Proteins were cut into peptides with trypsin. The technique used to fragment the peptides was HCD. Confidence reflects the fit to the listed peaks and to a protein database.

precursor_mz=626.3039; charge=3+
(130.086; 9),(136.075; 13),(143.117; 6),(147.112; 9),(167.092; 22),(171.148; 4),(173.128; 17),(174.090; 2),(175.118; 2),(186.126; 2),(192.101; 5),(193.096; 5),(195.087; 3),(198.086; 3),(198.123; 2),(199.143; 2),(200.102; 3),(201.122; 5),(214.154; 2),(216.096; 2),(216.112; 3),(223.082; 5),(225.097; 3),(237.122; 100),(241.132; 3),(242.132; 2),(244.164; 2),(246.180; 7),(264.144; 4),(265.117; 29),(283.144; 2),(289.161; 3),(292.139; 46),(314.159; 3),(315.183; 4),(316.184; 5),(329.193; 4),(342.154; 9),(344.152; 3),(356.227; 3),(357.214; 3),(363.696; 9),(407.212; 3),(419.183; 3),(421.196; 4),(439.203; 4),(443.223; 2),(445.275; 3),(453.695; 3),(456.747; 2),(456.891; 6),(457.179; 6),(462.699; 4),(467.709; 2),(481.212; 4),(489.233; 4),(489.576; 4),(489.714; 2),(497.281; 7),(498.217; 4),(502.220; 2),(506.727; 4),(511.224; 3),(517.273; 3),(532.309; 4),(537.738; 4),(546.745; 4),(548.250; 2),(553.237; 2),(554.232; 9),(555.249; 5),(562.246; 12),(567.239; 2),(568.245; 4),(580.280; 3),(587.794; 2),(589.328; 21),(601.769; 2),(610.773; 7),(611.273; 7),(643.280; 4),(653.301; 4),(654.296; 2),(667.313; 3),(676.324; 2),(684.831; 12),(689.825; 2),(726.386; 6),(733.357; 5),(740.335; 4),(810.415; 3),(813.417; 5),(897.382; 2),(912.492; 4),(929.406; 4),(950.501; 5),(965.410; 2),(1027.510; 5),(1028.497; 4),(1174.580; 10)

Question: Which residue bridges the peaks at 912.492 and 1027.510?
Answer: gap=115.018; residue=aspartate (D); residue mass=115.027

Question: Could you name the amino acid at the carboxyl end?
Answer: Lysine [K].

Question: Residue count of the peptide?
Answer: Peptide length = 16 residues.

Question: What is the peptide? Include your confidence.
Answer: TYFPH[Carbamidomethyl]FDVSHGSAQVK
Chance of being right: 90%

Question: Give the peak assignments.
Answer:
- 237.122: a_2
- 292.139: int(PH[Carbamidomethyl])
- 265.117: b_2
- 167.092: int(HG-CO)
- 589.328: y_6
- 136.075: immonium Y
- 684.831: y_12²⁺
- 1174.580: y_11
- 363.696: y_7²⁺
- 554.232: int(PH[Carbamidomethyl]FD)
- 130.086: y_1-NH3
- 147.112: y_1
- 342.154: int(H[Carbamidomethyl]F)
- 246.180: y_2
- 457.179: int(H[Carbamidomethyl]FD)
- 726.386: y_7
- 1027.510: y_10
- 733.357: y_13²⁺
- 813.417: y_8
- 532.309: y_5
- 653.301: int(PH[Carbamidomethyl]FDV)
- 740.335: int(PH[Carbamidomethyl]FDVS)
- 264.144: int(PH[Carbamidomethyl]-CO)
- 912.492: y_9
- 195.087: int(HG)
- 445.275: y_4
- 200.102: int(AQ)
- 344.152: int(GSAQ)
- 225.097: int(SH)
- 314.159: int(H[Carbamidomethyl]F-CO)
- 357.214: y_3-NH3
- 356.227: y_3-H2O
- 407.212: y_8²⁺
- 198.086: int(GSA-H2O)
- 587.794: y_11²⁺
- 676.324: y_12-NH3²⁺
- 965.410: b_7
- 216.096: int(GSA)
- 456.747: y_9²⁺

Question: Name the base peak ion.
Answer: The ion a_2 accounts for m/z 237.122: the first 2 residues (TY), charge 1+, minus CO.